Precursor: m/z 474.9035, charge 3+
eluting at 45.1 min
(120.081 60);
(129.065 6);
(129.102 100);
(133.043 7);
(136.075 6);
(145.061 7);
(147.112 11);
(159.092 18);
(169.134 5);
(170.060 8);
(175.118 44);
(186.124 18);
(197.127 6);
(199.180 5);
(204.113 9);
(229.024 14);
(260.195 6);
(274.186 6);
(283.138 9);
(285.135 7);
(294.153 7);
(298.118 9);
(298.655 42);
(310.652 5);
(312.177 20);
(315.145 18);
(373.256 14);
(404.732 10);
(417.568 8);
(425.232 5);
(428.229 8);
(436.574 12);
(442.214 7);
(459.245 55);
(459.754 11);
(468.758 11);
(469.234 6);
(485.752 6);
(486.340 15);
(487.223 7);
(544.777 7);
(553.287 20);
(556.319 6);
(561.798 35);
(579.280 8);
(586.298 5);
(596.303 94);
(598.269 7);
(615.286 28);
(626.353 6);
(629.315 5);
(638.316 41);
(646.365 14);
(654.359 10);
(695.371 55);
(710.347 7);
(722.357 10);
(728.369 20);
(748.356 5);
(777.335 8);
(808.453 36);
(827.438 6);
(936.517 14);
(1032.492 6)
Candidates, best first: {"FSRPC(cam)EC(cam)LVVR": "99%"}
Theoretical neutral mass: 1421.6908 Da; Error: -1.5 ppm; Bonds covered: 7 of 10; Order not shown by the fragments: S2-R3, P4-E6
Marked peaks: F immonium at 120.08, y(1) at 175.12, y(10)++ at 638.32, y(4) at 486.34, y(3) at 373.26, y(5) at 646.37, b(6) at 777.34, C(cam) immonium at 133.04, parent-NH3+++ at 469.23, y(8) at 1032.49, y(2) at 274.19, y(10)-H2O++ at 629.32
Likely interfering peptide: DGKWQIVHFHR, charge 3, m/z 474.92; its peaks: y(2) at 312.18, y(3) at 459.25, y(4) at 596.30, b(5) at 615.29, y(5) at 695.37, b(6) at 728.37, y(6) at 808.45, b(7) at 827.44, y(7) at 936.52

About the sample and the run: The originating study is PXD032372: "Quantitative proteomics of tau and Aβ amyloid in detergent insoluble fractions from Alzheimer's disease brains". The sample under study is from Homo sapiens. Sample details: material: frontal cortex; clinical group: Alzheimer's disease. The digesting enzyme was trypsin. The instrument in this experiment was Orbitrap Eclipse; ions were fragmented by HCD.